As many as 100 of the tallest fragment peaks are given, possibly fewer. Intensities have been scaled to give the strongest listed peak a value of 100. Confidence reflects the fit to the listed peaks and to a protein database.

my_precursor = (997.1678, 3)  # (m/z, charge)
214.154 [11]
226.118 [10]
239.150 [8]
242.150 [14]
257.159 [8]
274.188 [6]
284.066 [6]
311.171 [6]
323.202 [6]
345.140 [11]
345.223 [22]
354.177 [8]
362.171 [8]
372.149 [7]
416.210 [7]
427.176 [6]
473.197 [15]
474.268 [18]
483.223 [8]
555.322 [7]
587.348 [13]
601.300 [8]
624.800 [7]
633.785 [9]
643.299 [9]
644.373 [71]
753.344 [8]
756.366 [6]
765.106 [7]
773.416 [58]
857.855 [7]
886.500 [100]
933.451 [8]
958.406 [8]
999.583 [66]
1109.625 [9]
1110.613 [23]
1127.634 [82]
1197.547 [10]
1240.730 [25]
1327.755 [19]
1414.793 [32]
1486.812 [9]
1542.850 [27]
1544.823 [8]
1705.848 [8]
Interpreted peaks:
y2 +VR	274.188
y3 +A	345.223
y4 +E	474.268
y5 +L	587.348
y6 +G	644.373
y7 +E	773.416
y8 +L	886.500
y9 +I	999.583
y10 +Q	1127.634
y11 +I	1240.730
y12 +S	1327.755
y13 +S	1414.793
y15 +GA	1542.850
b3 +TDQ	345.140
b4 +Q	473.197
b5 +K	601.300
b10	1197.547
y2-NH3	257.159
y10-H2O	1109.625
y10-NH3	1110.613
y10-H2O^2	555.322
b11-H2O^2	633.785
internal IQ-CO	214.154
internal PQ	226.118
internal IQ	242.150
internal PQQ	354.177
internal DQQ	372.149
internal PQQE	483.223
Assignment: TDQQKPQQENSYGASSIQILEGLEAVR - 0.99
PTMs: none
Elemental formula: C126H205N37O47
Theoretical neutral mass: 2988.4789 Da
Precursor mass error: +0.9 ppm
Matched intensity: 84%
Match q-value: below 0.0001
Taxon: Cupriavidus metallidurans
Observed mass: 2988.482 Da
Stretches of unproven order: T1-Q3, P6-N10, S11-Y12, G13-A14, V26-R27

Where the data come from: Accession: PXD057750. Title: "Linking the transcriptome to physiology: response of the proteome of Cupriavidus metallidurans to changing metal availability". Material from Cupriavidus metallidurans CH34 was analysed. Conditions of this sample: medium: Tris-buffered mineral salt medium with sodium gluconate. Digestion enzyme: trypsin. The instrument in this experiment was Orbitrap Exploris 480; ions were fragmented by HCD.